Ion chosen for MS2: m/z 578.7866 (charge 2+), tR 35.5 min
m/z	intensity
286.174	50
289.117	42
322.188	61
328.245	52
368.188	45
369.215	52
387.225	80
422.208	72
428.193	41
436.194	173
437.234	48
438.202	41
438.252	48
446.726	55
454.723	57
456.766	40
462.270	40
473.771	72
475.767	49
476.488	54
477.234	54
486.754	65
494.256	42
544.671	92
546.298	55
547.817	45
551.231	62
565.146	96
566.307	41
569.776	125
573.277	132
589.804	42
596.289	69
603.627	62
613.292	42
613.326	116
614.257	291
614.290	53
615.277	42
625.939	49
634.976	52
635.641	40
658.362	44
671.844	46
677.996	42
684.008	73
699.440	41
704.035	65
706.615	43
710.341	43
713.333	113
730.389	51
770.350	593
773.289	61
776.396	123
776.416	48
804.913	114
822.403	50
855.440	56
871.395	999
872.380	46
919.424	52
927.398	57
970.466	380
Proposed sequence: SVVTGVEM[+31.9898]FR, probability 90%
Mods: dioxidation on M8
Theoretical neutral mass: 1155.5594 Da
Precursor mass error: -0.7 ppm
Matched intensity: 49%
Bond coverage: 6 of 9
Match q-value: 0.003
Fragment matches: b3 286.174, y2 322.188, b4-H2O 369.215, b4 387.225, y7++ 436.194, prec-H2O++ 569.776, y4 614.257, y5 713.333, y6 770.350, y7 871.395, y8 970.466

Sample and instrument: Peptides were produced with trypsin as the protease. Spectra were acquired on timsTOF Pro.